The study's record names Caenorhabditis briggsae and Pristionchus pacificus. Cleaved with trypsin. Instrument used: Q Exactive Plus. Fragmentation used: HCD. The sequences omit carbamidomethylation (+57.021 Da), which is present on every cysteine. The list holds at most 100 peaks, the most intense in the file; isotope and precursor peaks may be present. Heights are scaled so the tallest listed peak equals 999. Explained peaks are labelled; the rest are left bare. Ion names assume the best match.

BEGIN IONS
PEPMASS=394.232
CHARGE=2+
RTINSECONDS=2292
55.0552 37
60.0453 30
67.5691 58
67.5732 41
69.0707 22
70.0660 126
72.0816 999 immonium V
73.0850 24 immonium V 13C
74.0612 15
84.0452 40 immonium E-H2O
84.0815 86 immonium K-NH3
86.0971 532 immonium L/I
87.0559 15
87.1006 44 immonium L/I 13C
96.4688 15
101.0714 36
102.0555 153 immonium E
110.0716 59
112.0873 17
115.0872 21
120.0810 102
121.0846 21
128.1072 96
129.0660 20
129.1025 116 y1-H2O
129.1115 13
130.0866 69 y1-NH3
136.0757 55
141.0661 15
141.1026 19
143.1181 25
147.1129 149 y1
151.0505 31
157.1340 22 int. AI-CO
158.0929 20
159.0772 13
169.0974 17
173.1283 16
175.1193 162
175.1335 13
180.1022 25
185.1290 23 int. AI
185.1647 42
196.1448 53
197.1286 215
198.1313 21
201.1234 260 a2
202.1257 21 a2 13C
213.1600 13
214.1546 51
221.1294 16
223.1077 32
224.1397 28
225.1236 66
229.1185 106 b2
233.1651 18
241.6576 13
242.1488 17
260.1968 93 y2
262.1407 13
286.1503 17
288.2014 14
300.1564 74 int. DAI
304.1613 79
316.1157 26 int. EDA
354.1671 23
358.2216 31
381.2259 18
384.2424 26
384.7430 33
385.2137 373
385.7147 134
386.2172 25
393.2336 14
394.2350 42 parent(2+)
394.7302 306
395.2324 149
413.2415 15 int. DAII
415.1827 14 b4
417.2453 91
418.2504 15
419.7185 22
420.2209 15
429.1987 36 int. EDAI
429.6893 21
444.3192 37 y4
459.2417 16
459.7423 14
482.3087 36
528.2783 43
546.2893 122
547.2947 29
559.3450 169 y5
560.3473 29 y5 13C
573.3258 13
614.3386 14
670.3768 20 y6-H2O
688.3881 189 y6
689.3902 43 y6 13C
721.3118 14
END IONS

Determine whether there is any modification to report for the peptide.
No reportable modification.

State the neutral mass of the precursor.
First m/z − 1.00728, then × 2: 786.449 Da.

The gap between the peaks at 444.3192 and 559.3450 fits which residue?
Gap 115.0258: aspartate (D), residue mass 115.0269.

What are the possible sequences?
VEDAIIK
Match confidence: 99%

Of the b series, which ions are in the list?
b2 and b4.

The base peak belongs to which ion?
Ion immonium V is the peak at m/z 72.0816: the immonium ion of valine.